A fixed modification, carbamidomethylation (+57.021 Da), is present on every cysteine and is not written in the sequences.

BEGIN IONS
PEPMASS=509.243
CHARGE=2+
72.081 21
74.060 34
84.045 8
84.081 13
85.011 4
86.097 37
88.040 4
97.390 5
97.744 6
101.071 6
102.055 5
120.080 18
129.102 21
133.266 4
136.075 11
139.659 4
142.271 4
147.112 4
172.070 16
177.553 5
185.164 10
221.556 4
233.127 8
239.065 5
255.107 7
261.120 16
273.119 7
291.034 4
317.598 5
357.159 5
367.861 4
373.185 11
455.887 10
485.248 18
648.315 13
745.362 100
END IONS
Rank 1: NGTPYFYR
Est. probability: 0.99
Intensity explained: 57%; Bonds covered: 4 of 7; Measured neutral mass: 1016.471 Da; Residues whose order the peaks leave open: N1-G2, F6-R8
Fragment annotation:
- 74.06: imm(T)
- 120.08: imm(F)
- 136.08: imm(Y)
- 172.07: b2
- 233.13: int(PY-28)
- 255.11: b3-18
- 261.12: int(PY)
- 273.12: b3
- 373.19: y5^2
- 485.25: y3
- 648.32: y4
- 745.36: y5

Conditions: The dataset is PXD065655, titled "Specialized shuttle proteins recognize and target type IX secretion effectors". Organism(s): Flavobacterium johnsoniae. Conditions of this sample: strain: CJ1827 (streptomycin-resistant derivative of ATCC 17061); material: cell lysate; medium: Casitone Yeast Extract (CYE); extract: anti-GFP co-immunoprecipitation after DSSO cross-linking. Proteins were cut into peptides with trypsin. Note that the instrument was Q Exactive Plus. Note that fragments of known charge are reported as if singly charged.